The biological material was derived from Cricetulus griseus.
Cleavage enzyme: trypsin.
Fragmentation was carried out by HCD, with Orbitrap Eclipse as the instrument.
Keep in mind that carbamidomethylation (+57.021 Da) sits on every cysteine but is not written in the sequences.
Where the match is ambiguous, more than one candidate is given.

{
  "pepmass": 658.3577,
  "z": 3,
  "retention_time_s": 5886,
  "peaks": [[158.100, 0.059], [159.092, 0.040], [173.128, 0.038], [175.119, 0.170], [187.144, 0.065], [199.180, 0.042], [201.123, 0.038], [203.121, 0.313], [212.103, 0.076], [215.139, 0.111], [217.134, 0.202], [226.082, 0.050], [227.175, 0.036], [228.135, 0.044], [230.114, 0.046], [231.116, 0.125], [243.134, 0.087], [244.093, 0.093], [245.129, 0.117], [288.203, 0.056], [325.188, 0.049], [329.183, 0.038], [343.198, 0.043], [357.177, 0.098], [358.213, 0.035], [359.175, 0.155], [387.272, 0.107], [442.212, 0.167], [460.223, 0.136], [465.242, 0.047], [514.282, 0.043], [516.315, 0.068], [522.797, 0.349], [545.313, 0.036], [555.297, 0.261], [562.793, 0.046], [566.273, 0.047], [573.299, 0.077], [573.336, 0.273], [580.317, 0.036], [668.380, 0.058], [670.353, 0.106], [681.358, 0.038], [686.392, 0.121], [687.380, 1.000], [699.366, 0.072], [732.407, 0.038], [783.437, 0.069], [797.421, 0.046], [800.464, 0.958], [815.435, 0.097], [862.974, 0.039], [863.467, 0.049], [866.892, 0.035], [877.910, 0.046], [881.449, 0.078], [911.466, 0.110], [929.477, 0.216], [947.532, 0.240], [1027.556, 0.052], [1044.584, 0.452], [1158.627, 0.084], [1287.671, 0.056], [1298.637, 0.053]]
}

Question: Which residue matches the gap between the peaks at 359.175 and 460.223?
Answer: Difference 101.048, in line with threonine (T) (residue mass 101.048).

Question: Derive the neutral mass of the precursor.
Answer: By the relation M = (m/z − 1.00728) × 3, M is 1972.051 Da.

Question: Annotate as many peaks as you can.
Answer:
175.119: y1
288.203: y2
387.272: y3
516.315: y4
573.336: y5
687.380: y6
800.464: y7
947.532: y8
1044.584: y9
522.797: y9²⁺
1158.627: y10
1287.671: y11
231.116: b2
359.175: b3
460.223: b4
686.392: b6
815.435: b7
929.477: b8
670.353: y6-NH3
783.437: y7-NH3
1027.556: y9-NH3
514.282: y9-NH3²⁺
862.974: y15-H2O²⁺
863.467: y15-NH3²⁺
442.212: b4-H2O
555.297: b5-H2O
668.380: b6-H2O
797.421: b7-H2O
911.466: b8-H2O
203.121: a2
187.144: internal TI-CO
199.180: internal II-CO
212.103: internal NP
215.139: internal TI
217.134: internal PF-CO
226.082: internal EN-H2O
227.175: internal II
228.135: internal VQ
230.114: internal QT
243.134: internal IE
244.093: internal EN
245.129: internal PF
325.188: internal QTI-H2O
329.183: internal VQT
343.198: internal QTI
357.177: internal IEN
358.213: internal PFL

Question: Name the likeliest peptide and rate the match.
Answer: MVQTIIENPFLNGEVIR (0.99)

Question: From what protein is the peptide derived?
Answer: 3-hydroxyacyl-CoA dehydrogenase type-2 (H671_xg20529, A0A061HXL9), residues 248 to 264; it is shared, with other genes numbering 1.

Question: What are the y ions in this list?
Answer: y1, y2, y3, y4, y5, y6, y7, y8, y9, y10 and y11.

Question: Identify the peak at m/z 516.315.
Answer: Identity of m/z 516.315: y4 - the last 4 residues (EVIR), charge 1+.

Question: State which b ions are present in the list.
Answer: b2, b3, b4, b6, b7 and b8.